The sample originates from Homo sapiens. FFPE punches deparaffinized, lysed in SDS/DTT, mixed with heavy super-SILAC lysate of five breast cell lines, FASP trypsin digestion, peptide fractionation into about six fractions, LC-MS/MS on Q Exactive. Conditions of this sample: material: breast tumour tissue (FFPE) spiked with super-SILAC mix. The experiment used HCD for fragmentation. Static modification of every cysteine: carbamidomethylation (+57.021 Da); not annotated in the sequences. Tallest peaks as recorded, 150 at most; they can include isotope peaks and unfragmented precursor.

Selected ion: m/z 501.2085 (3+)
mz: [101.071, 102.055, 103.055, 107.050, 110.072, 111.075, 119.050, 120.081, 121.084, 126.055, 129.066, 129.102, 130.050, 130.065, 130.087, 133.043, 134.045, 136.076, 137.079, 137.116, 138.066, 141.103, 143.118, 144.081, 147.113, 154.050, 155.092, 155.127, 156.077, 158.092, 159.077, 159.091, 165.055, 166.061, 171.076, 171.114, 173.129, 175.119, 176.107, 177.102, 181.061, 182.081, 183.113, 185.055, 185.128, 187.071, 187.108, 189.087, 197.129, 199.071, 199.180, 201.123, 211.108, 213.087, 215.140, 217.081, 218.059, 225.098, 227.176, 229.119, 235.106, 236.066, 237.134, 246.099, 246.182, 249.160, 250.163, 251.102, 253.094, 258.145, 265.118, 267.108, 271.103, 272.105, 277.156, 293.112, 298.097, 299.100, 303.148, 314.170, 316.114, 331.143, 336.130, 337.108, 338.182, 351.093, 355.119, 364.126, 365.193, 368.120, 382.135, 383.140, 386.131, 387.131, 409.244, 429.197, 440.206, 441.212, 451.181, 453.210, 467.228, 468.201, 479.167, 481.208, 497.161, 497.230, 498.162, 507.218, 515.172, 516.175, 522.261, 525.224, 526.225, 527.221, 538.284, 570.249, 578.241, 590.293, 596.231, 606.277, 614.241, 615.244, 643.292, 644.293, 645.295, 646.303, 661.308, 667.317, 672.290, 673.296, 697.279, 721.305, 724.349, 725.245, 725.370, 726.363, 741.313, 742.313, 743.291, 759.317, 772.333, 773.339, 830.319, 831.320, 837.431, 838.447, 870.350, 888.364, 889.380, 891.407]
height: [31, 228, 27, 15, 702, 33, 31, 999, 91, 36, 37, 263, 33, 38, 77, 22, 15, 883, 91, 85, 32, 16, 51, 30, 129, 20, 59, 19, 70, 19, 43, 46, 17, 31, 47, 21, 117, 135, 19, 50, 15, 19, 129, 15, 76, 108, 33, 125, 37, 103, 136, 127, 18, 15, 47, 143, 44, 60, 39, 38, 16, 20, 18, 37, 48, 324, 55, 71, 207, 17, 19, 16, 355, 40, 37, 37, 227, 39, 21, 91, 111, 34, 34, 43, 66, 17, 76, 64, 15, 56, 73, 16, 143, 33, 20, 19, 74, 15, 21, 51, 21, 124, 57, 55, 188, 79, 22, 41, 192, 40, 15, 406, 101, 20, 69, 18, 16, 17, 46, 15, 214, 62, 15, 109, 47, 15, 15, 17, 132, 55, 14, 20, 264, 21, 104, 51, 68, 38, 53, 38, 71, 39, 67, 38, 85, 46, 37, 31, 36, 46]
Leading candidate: HCGLGFSEVEDHD - firm, 99%
Modifications: only the fixed ones; Elemental formula: C62H88N18O24S; Precursor error: +6.5 ppm; Explained intensity: 54%; Protein's organism: Homo sapiens; Precursor neutral mass: 1500.604 Da; Order not fixed by the main ion series: H1-C2
Explained peaks: 102.055 (immonium E) | 110.072 (immonium H) | 111.075 (immonium H M+1) | 120.081 (immonium F) | 121.084 (immonium F M+1) | 133.043 (immonium C(cam)) | 134.045 (y1) | 143.118 (internal GL-CO) | 171.114 (internal GL) | 189.087 (internal SE-CO) | 199.071 (internal SE-H2O) | 201.123 (internal EV-CO) | 211.108 (internal EV-H2O) | 217.081 (internal SE) | 218.059 (internal CG) | 229.119 (internal EV) | 235.106 (internal FS) | 253.094 (y2-H2O) | 271.103 (y2) | 272.105 (y2 M+1) | 298.097 (b2) | 299.100 (b2 M+1) | 331.143 (internal CGL) | 337.108 (b3-H2O) | 355.119 (b3) | 364.126 (internal EDH-H2O) | 368.120 (y3-H2O) | 382.135 (internal EDH) | 383.140 (internal EDH M+1) | 386.131 (y3) | 387.131 (y3 M+1) | 440.206 (a4) | 441.212 (a4 M+1) | 468.201 (b4) | 497.161 (y4-H2O) | 497.230 (a5) | 498.162 (y4-H2O M+1) | 507.218 (b5-H2O) | 515.172 (y4) | 516.175 (y4 M+1) | 525.224 (b5) | 526.225 (b5 M+1) | 596.231 (y5-H2O) | 614.241 (y5) | 615.244 (y5 M+1) | 644.293 (a6) | 645.295 (a6 M+1) | 646.303 (a6 M+2) | 672.290 (b6) | 673.296 (b6 M+1) | 741.313 (b7-H2O) | 742.313 (b7-H2O M+1) | 743.291 (y6) | 759.317 (b7) | 830.319 (y7) | 831.320 (y7 M+1) | 870.350 (b8-H2O) | 888.364 (b8)